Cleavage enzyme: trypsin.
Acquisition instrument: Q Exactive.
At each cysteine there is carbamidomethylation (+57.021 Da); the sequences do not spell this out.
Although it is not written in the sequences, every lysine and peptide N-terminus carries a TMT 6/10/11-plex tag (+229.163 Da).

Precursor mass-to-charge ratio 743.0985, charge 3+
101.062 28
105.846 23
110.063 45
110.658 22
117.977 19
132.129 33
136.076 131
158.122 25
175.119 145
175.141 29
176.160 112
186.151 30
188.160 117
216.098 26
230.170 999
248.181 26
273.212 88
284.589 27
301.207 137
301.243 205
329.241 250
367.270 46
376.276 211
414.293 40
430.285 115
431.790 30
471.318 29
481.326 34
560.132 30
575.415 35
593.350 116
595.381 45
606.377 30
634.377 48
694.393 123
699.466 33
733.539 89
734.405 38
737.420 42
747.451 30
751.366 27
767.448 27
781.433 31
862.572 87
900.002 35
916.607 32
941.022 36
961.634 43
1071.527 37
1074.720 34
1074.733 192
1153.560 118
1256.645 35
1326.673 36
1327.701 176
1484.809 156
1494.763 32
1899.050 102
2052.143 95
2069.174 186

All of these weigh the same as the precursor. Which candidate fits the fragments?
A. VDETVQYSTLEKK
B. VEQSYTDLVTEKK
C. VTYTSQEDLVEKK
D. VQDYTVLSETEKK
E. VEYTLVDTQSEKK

C

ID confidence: secure
Peak assignments:
cleaved tag 230.170
b1 329.241
y1 376.276
a1 301.243
y5 1074.733
imm(Y) 136.076
b4 694.393
b8 1153.560
b3 593.350
b2 430.285
y12 1899.050
y2 733.539
y3 862.572
y2^2+ 367.270
y6^2+ 595.381
y4 961.634
prec-NH3^3+ 737.420
y12-H2O^2+ 941.022
y4^2+ 481.326
b11 1494.763
b5 781.433
y3^2+ 431.790
y9^2+ 767.448
int(SQ) 216.098